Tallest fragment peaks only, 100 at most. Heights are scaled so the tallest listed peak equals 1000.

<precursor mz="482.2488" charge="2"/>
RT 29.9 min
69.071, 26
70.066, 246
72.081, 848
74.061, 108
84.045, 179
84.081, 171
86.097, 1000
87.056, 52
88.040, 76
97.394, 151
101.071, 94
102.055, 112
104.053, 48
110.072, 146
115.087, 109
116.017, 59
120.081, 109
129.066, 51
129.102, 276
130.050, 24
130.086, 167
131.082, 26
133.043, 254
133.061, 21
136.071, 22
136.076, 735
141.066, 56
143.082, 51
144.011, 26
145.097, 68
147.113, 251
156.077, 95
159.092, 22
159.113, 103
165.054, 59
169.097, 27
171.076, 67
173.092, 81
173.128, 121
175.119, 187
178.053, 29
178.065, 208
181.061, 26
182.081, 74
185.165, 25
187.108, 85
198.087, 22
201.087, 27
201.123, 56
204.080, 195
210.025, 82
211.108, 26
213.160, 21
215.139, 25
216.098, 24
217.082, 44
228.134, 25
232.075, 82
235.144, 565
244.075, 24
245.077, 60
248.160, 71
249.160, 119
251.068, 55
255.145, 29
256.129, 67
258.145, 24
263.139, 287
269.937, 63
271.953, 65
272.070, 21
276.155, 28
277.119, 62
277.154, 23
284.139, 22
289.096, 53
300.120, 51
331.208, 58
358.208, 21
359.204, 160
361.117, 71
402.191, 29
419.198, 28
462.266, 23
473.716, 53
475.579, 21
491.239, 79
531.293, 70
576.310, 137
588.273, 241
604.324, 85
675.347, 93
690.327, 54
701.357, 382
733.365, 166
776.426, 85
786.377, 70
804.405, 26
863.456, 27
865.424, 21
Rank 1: VYINDSPR [90%]
Theoretical neutral mass: 962.4821 Da | Precursor error: +0.9 ppm | Backbone bonds with an ion: 4 of 7 | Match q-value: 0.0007 | Species: Porites lobata | Residues the ladder does not order: V1-Y2, N4-D5, S6-P7
Peak assignments: y1+ 175.119 | y3+ 359.204 | y5+ 588.273 | y6+ 701.357 | b2+ 263.139 | y2-NH3+ 255.145 | b3-H2O+ 358.208 | a2+ 235.144 | internal IN 228.134 | internal YI-CO 249.160 | internal YI 277.154 | internal DSP 300.120 | imm. P 70.066 | imm. V 72.081 | imm. L/I 86.097 | imm. N 87.056 | imm. D 88.040 | imm. Y 136.076

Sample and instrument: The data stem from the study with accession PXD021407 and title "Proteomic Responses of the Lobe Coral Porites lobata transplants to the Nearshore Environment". The biological material was derived from Porites lobata. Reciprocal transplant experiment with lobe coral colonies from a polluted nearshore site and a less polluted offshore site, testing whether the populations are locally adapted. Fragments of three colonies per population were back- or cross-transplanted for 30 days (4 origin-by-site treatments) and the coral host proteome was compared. The sample: material: coral fragment; extract: host S9 post-mitochondrial protein fraction, tryptic digest. Peptides were generated by digestion with trypsin. Instrument: Q Exactive, HCD.